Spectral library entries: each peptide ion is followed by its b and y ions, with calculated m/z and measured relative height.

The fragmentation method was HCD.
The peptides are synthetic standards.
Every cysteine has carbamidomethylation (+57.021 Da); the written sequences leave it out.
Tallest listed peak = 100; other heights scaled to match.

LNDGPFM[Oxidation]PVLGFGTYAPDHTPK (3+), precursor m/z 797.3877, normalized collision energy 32
147.113 7 y1
228.134 26 b2
244.166 32 y2
343.161 11 b3
345.213 10 y3
347.680 20 y6²⁺
383.198 6 y7²⁺
400.183 5 b4
464.730 7 y8²⁺
482.272 25 y4
543.764 7 y10²⁺
617.299 7 y11²⁺
644.304 6 b6
645.809 8 y12²⁺
694.352 100 y6
702.351 13 y13²⁺
751.886 4 y14²⁺
765.389 46 y7
791.339 22 b7
800.412 41 y15²⁺
873.930 7 y16²⁺
928.452 36 y8
987.460 11 b9
995.990 5 y18²⁺
1024.501 9 y19²⁺
1029.500 16 y9
1082.014 4 y20²⁺
1086.521 40 y10
1157.566 10 b11
1233.590 14 y11
1290.611 45 y12
1361.656 3 b13
1403.695 25 y13
1599.817 16 y15

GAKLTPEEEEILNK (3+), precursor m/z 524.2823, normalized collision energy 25
129.066 6 b2
147.113 9 y1
244.166 2 y4²⁺
257.161 4 b3
261.156 35 y2
284.676 21 b6²⁺
349.198 23 b7²⁺
370.245 9 b4
373.208 5 y6²⁺
374.240 47 y3
413.719 24 b8²⁺
437.729 6 y7²⁺
471.293 100 b5
478.240 10 b9²⁺
487.324 39 y4
542.761 16 b10²⁺
550.777 59 y9²⁺
568.345 5 b6
599.304 7 b11²⁺
601.301 7 y10²⁺
616.366 60 y5
655.846 5 b12²⁺
697.388 48 b7
721.891 13 y12²⁺
745.409 69 y6
826.430 26 b8
874.452 58 y7
955.473 12 b9
1003.494 6 y8
1084.516 19 b10
1197.600 5 b11

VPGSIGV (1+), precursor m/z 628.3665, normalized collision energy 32
175.108 8 y2
197.128 44 b2
254.150 53 b3
288.192 14 y3
341.182 100 b4
432.245 9 y5
454.266 26 b5
511.287 15 b6
529.298 8 y6

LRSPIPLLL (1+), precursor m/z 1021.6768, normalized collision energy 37
245.186 17 y2
270.192 28 b2
357.224 23 b3
358.270 2 y3
454.277 3 b4
455.323 40 y4
567.361 16 b5
665.460 2 y6
752.492 2 y7
777.498 10 b7
890.582 12 b8
908.593 100 y8

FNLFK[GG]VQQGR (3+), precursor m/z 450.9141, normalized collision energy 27
175.119 5 y1
232.140 25 y2
244.632 3 y4²⁺
262.119 78 b2
294.167 4 y5²⁺
360.199 69 y3
375.203 28 b3
382.708 2 b5²⁺
415.236 32 y6²⁺
432.242 5 b6²⁺
488.258 100 y4
488.770 56 y7²⁺
522.271 6 b4
545.312 37 y8²⁺
587.326 72 y5
602.333 12 y9²⁺
764.409 8 b5
829.464 21 y6
863.477 3 b6
976.532 9 y7

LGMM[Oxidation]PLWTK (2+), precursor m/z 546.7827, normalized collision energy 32
147.113 12 y1
171.113 13 b2
248.160 15 y2
302.153 24 b3
396.210 9 y6²⁺
434.240 22 y3
449.189 14 b4
461.730 10 y7²⁺
490.241 2 y8²⁺
644.377 100 y5
659.326 3 b6
791.412 24 y6
845.405 2 b7
922.453 8 y7
979.474 35 y8